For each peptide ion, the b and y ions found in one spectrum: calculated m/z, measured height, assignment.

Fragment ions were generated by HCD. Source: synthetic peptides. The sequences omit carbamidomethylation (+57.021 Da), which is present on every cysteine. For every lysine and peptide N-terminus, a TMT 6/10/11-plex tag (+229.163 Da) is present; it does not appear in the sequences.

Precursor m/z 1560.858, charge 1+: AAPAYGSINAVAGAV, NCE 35
-----
301.207 ... 65 "b1"
372.244 ... 100 "b2"
469.297 ... 11 "b3"
540.334 ... 40 "b4"
703.398 ... 25 "b5"
760.419 ... 21 "b6"
847.451 ... 44 "b7"
960.535 ... 14 "b8"
1074.578 ... 39 "b9"
1145.615 ... 20 "b10"
1244.684 ... 9 "b11"
1315.721 ... 4 "b12"
-----

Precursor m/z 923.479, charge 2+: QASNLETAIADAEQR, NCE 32
-----
175.119 ... 23 "y1"
303.178 ... 50 "y2"
358.229 ... 49 "b1"
429.266 ... 26 "b2"
432.220 ... 3 "y3"
487.749 ... 1 "y9++"
503.257 ... 100 "y4"
516.298 ... 14 "b3"
618.284 ... 7 "y5"
630.341 ... 22 "b4"
689.321 ... 11 "y6"
743.425 ... 16 "b5"
802.405 ... 6 "y7"
872.468 ... 22 "b6"
873.442 ... 12 "y8"
973.515 ... 11 "b7"
974.490 ... 17 "y9"
1044.552 ... 17 "b8"
1103.533 ... 10 "y10"
1157.636 ... 12 "b9"
1216.617 ... 6 "y11"
1228.673 ... 5 "b10"
1330.660 ... 5 "y12"
1343.700 ... 20 "b11"
1414.738 ... 2 "b12"
1417.692 ... 11 "y13"
1488.729 ... 15 "y14"
1543.780 ... 5 "b13"
1671.839 ... 3 "b14"
-----

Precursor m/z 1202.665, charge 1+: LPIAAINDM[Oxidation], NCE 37
-----
166.053 ... 3 "y1"
281.080 ... 4 "y2"
343.254 ... 100 "b1"
395.123 ... 3 "y3"
440.307 ... 22 "b2"
553.391 ... 37 "b3"
624.428 ... 59 "b4"
695.465 ... 49 "b5"
808.549 ... 12 "b6"
922.592 ... 4 "b7"
1037.619 ... 5 "b8"
-----

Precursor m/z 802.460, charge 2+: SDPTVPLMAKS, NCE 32
-----
317.202 ... 6 "b1"
432.229 ... 100 "b2"
463.308 ... 10 "y2"
534.345 ... 7 "y3"
630.330 ... 13 "b4"
665.385 ... 10 "y4"
729.398 ... 38 "b5"
749.939 ... 25 "b10++"
778.469 ... 3 "y5"
875.522 ... 87 "y6"
939.535 ... 5 "b7"
974.591 ... 8 "y7"
1070.575 ... 4 "b8"
1075.638 ... 2 "y8"
1141.612 ... 5 "b9"
1172.691 ... 88 "y9"
1287.718 ... 5 "y10"
-----

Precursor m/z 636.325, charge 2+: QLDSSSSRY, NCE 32
-----
182.081 ... 9 "y1"
358.229 ... 29 "b1"
401.172 ... 2 "y7++"
425.214 ... 3 "y3"
471.313 ... 11 "b2"
512.246 ... 3 "y4"
545.788 ... 37 "b8++"
586.340 ... 82 "b3"
599.278 ... 5 "y5"
673.372 ... 12 "b4"
686.310 ... 100 "y6"
760.404 ... 17 "b5"
801.337 ... 17 "y7"
847.436 ... 19 "b6"
914.421 ... 35 "y8"
934.468 ... 13 "b7"
-----

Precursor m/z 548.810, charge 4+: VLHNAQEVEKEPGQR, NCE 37
-----
175.119 ... 13 "y1"
290.194 ... 61 "b3++"
303.178 ... 1 "y2"
329.239 ... 25 "b1"
347.216 ... 100 "b4++"
382.734 ... 55 "b5++"
442.323 ... 91 "b2"
446.764 ... 13 "b6++"
457.252 ... 54 "y4"
472.280 ... 17 "y6++"
511.285 ... 12 "b7++"
536.801 ... 27 "y7++"
560.819 ... 1 "b8++"
579.382 ... 33 "b3"
584.306 ... 2 "y13+++"
586.335 ... 42 "y8++"
625.341 ... 1 "b9++"
650.857 ... 65 "y9++"
693.424 ... 7 "b4"
714.886 ... 50 "y10++"
750.404 ... 43 "y11++"
764.462 ... 5 "b5"
807.426 ... 22 "y12++"
875.955 ... 1 "y13++"
943.552 ... 1 "y6"
1072.595 ... 2 "y7"
1171.663 ... 1 "y8"
1300.706 ... 1 "y9"
-----

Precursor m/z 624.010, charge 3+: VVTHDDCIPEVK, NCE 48
-----
329.239 ... 69 "b1"
333.710 ... 32 "b4++"
351.223 ... 1 "y4++"
376.276 ... 55 "y1"
391.224 ... 64 "b5++"
428.307 ... 74 "b2"
448.737 ... 68 "b6++"
475.344 ... 40 "y2"
528.753 ... 2 "b7++"
529.355 ... 100 "b3"
604.387 ... 17 "y3"
666.414 ... 4 "b4"
701.440 ... 28 "y4"
781.441 ... 3 "b5"
896.468 ... 5 "b6"
-----

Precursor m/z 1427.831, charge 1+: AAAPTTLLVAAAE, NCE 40
-----
301.207 ... 52 "b1"
372.244 ... 100 "b2"
443.282 ... 94 "b3"
540.334 ... 5 "b4"
641.382 ... 17 "b5"
742.430 ... 30 "b6"
855.514 ... 19 "b7"
968.598 ... 10 "b8"
1067.666 ... 2 "b9"
-----

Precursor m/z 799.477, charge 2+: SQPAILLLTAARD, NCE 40
-----
290.146 ... 10 "y2"
317.202 ... 100 "b1"
361.183 ... 7 "y3"
432.220 ... 13 "y4"
445.261 ... 99 "b2"
533.268 ... 16 "y5"
542.314 ... 9 "b3"
613.351 ... 68 "b4"
646.352 ... 13 "y6"
726.435 ... 85 "b5"
732.959 ... 15 "b12++"
759.436 ... 19 "y7"
839.519 ... 67 "b6"
872.520 ... 25 "y8"
952.603 ... 35 "b7"
985.604 ... 10 "y9"
1056.641 ... 12 "y10"
1065.687 ... 9 "b8"
1153.694 ... 91 "y11"
1166.735 ... 5 "b9"
1281.753 ... 12 "y12"
-----

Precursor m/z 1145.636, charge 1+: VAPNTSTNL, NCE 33
-----
246.145 ... 2 "y2"
329.239 ... 61 "b1"
347.193 ... 1 "y3"
400.276 ... 100 "b2"
497.328 ... 3 "b3"
535.272 ... 2 "y5"
611.371 ... 17 "b4"
712.419 ... 15 "b5"
746.368 ... 26 "y7"
799.451 ... 14 "b6"
817.405 ... 14 "y8"
900.499 ... 10 "b7"
1014.542 ... 10 "b8"
-----

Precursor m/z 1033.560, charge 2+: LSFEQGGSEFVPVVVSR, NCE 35
-----
175.119 ... 45 "y1"
262.151 ... 18 "y2"
343.254 ... 83 "b1"
361.219 ... 18 "y3"
430.286 ... 69 "b2"
460.288 ... 21 "y4"
559.356 ... 13 "y5"
577.355 ... 37 "b3"
656.409 ... 100 "y6"
706.397 ... 78 "b4"
755.477 ... 19 "y7"
834.456 ... 43 "b5"
891.477 ... 19 "b6"
902.546 ... 41 "y8"
948.499 ... 21 "b7"
1031.588 ... 14 "y9"
1035.531 ... 17 "b8"
1118.620 ... 14 "y10"
1164.573 ... 69 "b9"
1175.642 ... 27 "y11"
1232.663 ... 74 "y12"
1311.642 ... 68 "b10"
1360.722 ... 54 "y13"
1410.710 ... 68 "b11"
1489.765 ... 36 "y14"
1507.763 ... 2 "b12"
1606.831 ... 7 "b13"
1636.833 ... 31 "y15"
1705.900 ... 12 "b14"
1723.865 ... 70 "y16"
1804.968 ... 3 "b15"
1892.000 ... 14 "b16"
-----

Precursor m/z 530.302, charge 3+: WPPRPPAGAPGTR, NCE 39
-----
175.119 ... 49 "y1"
363.698 ... 18 "y8++"
383.732 ... 48 "b4++"
412.225 ... 38 "y9++"
416.250 ... 78 "b1"
430.241 ... 19 "y4"
490.275 ... 8 "y10++"
513.302 ... 4 "b2"
516.303 ... 6 "b7++"
538.802 ... 9 "y11++"
544.814 ... 14 "b8++"
558.299 ... 18 "y6"
580.332 ... 26 "b9++"
587.328 ... 100 "y12++"
629.337 ... 17 "y7"
657.369 ... 15 "b11++"
707.893 ... 12 "b12++"
726.389 ... 33 "y8"
823.442 ... 71 "y9"
1159.657 ... 3 "b9"
-----

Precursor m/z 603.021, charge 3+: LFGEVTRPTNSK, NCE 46
-----
343.254 ... 57 "b1"
376.276 ... 22 "y1"
463.308 ... 28 "y2"
466.280 ... 2 "y6++"
490.323 ... 25 "b2"
516.806 ... 6 "b7++"
547.344 ... 34 "b3"
566.338 ... 7 "y8++"
577.351 ... 28 "y3"
659.370 ... 4 "y10++"
676.387 ... 100 "b4"
678.398 ... 26 "y4"
716.393 ... 2 "b11++"
732.904 ... 8 "y11++"
775.455 ... 82 "b5"
876.503 ... 11 "b6"
1131.668 ... 2 "y8"
1317.732 ... 2 "y10"
1464.801 ... 3 "y11"
-----

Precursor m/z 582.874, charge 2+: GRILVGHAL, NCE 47
-----
132.102 ... 43 "y1"
203.139 ... 17 "y2"
287.192 ... 19 "b1"
335.234 ... 19 "b4++"
340.198 ... 34 "y3"
384.768 ... 30 "b5++"
397.219 ... 19 "y4"
413.279 ... 85 "b6++"
443.293 ... 64 "b2"
481.809 ... 45 "b7++"
517.327 ... 11 "b8++"
556.377 ... 23 "b3"
669.461 ... 30 "b4"
768.529 ... 36 "b5"
825.551 ... 100 "b6"
-----